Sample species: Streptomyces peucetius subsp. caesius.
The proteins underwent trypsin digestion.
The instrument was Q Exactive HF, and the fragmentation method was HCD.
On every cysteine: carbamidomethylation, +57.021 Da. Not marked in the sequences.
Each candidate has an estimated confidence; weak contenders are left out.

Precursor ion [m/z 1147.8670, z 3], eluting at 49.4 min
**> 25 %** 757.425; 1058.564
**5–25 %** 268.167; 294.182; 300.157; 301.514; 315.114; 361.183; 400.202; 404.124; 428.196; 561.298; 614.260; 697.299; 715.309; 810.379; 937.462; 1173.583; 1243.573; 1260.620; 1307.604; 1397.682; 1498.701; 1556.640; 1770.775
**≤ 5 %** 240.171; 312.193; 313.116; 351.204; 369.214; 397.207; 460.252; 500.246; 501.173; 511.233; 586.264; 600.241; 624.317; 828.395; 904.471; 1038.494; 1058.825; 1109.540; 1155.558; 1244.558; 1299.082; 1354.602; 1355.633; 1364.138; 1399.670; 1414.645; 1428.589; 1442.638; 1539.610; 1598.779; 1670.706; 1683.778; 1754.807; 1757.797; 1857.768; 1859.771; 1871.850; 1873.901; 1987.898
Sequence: ADCGPITIGAGSNIQDNCTVHSDPGFPVTVGER [0.99]
Formula: C143H225N43O52S2 | Precursor mass error: +1.9 ppm | Matched intensity: 64% | Bond coverage: 15 of 32 | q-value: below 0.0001 | Measured neutral mass: 3440.579 Da
Explained peaks:
361.183	y3+
460.252	y4+
561.298	y5+
757.425	y7+
1058.564	y10+
1173.583	y11+
1260.620	y12+
1397.682	y13+
1871.850	y17+
1243.573	y23++
1307.604	y25++
1364.138	y26++
404.124	b4+
501.173	b5+
614.260	b6+
715.309	b7+
828.395	b8+
1299.082	y25-NH3++
1355.633	y26-NH3++
697.299	b7-H2O+
810.379	b8-H2O+
586.264	a6+
268.167	int GPI
294.182	int PIT-H2O
312.193	int PIT
315.114	int CGP
369.214	int GPIT
428.196	int CGPI